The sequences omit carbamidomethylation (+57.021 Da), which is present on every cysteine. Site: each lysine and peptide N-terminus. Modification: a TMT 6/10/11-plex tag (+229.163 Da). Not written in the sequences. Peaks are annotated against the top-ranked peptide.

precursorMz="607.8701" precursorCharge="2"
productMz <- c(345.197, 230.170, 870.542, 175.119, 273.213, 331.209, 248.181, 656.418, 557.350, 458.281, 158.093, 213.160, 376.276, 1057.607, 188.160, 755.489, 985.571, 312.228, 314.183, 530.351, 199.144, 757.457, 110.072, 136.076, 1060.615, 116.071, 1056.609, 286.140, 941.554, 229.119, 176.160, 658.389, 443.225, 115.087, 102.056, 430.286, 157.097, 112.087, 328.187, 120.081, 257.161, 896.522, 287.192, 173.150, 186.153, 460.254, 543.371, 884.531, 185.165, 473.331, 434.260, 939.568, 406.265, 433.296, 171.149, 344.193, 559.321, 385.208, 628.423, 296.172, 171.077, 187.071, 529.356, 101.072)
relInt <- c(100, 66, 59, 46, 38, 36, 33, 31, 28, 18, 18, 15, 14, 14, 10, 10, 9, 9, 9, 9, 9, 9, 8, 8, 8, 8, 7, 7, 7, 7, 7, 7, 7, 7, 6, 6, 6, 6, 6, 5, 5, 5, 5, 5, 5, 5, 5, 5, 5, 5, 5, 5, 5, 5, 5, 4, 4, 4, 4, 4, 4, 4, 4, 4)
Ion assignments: 175.119: y1 +R | 331.209: y3 +GV | 460.254: y4 +E | 559.321: y5 +V | 658.389: y6 +V | 757.457: y7 +V | 870.542: y8 +I | 345.197: b1 +N[Deamidated] | 458.281: b2 +I | 557.350: b3 +V | 656.418: b4 +V | 755.489: b5 +V | 884.531: b6 +E | 941.554: b7 +G | 158.093: y1-NH3 | 257.161: y2-NH3 | 314.183: y3-NH3 | 443.225: y4-NH3 | 430.286: a2 | 529.356: a3 | 628.423: a4 | 157.097: internal GV | 171.149: internal VV-CO | 185.165: internal IV-CO | 187.071: internal EG | 199.144: internal VV | 213.160: internal IV | 229.119: internal VE | 286.140: internal VEG | 312.228: internal IVV | 328.187: internal VVE | 385.208: internal VVEG | 102.056: Imm-E | 112.087: Imm-R-NH3 | 230.170: intact tag
Best hit: N[Deamidated]IVVVEGVR 0.99
Monoisotopic mass: 1213.7233 Da; Precursor error: +1.9 ppm; Matched intensity: 70%; Bond coverage: 8 of 8; From protein: Trifunctional enzyme subunit beta, mitochondrial (Hadhb, Q99JY0); Measured neutral mass: 1213.726 Da; Stretches of unproven order: none

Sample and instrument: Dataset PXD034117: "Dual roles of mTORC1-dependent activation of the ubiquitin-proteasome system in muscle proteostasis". The analysed material came from Mus musculus. The proteins were cleaved with trypsin. Instrument used: Q Exactive HF.